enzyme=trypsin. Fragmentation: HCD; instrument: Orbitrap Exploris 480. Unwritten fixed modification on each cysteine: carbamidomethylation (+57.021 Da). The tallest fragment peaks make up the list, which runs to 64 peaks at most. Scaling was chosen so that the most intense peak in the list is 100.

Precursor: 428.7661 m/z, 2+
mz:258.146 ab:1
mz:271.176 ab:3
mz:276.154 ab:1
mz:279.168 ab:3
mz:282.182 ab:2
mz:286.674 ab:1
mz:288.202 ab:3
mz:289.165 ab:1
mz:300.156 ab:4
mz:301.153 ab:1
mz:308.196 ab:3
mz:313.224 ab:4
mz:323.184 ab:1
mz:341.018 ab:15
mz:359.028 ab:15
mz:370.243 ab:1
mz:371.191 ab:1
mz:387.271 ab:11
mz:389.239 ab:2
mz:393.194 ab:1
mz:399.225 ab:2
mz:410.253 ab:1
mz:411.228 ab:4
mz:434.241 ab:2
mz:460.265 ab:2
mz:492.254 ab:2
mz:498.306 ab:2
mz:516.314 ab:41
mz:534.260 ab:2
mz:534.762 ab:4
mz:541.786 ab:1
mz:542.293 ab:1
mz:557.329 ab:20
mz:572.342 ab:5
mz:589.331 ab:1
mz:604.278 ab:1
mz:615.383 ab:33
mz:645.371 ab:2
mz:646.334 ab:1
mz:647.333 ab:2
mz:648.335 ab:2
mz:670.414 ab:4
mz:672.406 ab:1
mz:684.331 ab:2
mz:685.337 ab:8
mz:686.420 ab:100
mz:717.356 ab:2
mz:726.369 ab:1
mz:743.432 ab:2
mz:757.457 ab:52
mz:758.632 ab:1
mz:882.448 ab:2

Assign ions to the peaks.
288.202 (y2), 387.271 (y3), 516.314 (y4), 615.383 (y5), 308.196 (y5^2), 686.420 (y6), 757.457 (y7), 271.176 (y2-17), 370.243 (y3-17), 498.306 (y4-18), 371.191 (int(AAVE)), 399.225 (int(AVEV))

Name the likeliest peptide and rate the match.
VAAVEVLR
Estimated probability: 0.99
Not ruled out: nothing close
Probable co-eluting peptide: DALPALEK (2+, m/z 428.74): 276.154 (y2), 300.156 (b3), 389.239 (y3), 557.329 (y5), 670.414 (y6)